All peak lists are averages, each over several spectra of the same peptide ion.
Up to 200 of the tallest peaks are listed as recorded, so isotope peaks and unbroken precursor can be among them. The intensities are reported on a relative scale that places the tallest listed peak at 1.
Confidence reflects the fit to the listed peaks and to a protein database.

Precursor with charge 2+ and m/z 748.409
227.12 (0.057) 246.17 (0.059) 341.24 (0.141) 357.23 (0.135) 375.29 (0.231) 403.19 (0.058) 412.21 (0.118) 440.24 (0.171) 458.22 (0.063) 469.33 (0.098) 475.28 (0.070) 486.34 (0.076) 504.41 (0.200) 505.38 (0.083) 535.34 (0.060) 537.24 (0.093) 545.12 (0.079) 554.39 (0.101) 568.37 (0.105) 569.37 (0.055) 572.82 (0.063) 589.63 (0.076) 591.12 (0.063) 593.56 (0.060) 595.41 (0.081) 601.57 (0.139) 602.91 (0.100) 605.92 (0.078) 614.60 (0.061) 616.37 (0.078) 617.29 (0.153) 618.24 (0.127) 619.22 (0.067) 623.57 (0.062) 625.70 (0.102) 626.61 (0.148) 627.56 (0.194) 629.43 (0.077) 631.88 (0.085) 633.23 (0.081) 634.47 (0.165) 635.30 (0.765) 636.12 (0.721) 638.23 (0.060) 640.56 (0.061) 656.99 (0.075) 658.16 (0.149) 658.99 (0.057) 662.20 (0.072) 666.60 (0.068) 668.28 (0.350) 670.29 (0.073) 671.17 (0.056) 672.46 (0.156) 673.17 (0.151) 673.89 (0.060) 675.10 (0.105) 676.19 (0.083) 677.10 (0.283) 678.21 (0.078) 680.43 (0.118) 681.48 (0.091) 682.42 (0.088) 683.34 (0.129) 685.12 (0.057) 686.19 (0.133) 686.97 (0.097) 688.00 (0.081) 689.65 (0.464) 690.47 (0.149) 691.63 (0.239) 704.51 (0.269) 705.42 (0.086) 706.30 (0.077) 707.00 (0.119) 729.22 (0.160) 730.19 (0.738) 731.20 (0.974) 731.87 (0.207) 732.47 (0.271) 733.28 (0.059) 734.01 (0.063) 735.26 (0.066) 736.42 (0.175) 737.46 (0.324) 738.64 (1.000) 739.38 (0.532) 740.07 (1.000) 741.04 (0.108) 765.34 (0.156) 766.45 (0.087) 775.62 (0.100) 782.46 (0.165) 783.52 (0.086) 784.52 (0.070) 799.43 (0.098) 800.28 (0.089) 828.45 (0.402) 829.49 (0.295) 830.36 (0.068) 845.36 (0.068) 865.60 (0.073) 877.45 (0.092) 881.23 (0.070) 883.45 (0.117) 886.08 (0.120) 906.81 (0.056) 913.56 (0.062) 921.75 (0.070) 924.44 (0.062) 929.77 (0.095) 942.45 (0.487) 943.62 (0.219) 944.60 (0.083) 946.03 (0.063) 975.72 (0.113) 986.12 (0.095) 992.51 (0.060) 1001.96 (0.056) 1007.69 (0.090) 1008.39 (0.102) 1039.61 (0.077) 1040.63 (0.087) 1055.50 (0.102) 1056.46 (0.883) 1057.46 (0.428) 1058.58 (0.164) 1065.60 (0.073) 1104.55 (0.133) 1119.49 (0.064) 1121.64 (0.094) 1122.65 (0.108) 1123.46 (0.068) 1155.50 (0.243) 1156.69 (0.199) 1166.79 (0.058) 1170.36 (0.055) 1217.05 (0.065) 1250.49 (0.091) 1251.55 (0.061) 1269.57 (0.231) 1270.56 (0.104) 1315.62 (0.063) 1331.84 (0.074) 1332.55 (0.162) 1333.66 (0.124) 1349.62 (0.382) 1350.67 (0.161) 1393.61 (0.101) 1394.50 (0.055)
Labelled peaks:
| m/z | ion |
|---|---|
| 246.17 | y2 |
| 375.29 | y3 |
| 617.29 | y5 |
| 828.45 | y7 |
| 942.45 | y8 |
| 1056.46 | y9 |
| 1155.50 | y10 |
| 1269.57 | y11 |
| 635.30 | y11++ |
| 227.12 | b2 |
| 341.24 | b3 |
| 440.24 | b4 |
| 554.39 | b5 |
| 668.28 | b6 |
| 782.46 | b7 |
| 992.51 | b9 |
| 1121.64 | b10 |
| 1250.49 | b11 |
| 1349.62 | b12 |
| 924.44 | y8-H2O |
| 537.24 | b5-NH3 |
| 765.34 | b7-NH3 |
| 1104.55 | b10-NH3 |
| 412.21 | a4 |
| 739.38 | precursor-H2O++ |
| 766.45 | b7-NH3 iso1 |
| 783.52 | b7 iso1 |
| 943.62 | y8 iso1 |
| 1057.46 | y9 iso1 |
| 1156.69 | y10 iso1 |
| 1270.56 | y11 iso1 |
| 1350.67 | b12 iso1 |
Proposed peptide: LINVNNNPLEEVK, 0.99
Modifications: none
Chemical formula: C65H110N18O22
Explained intensity: 31%
Backbone bonds with an ion: 11 of 12

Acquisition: organism=Plasmodium falciparum. Note that fragmentation was by CID. Low-resolution MS/MS; allow 0.5 m/z on fragment masses.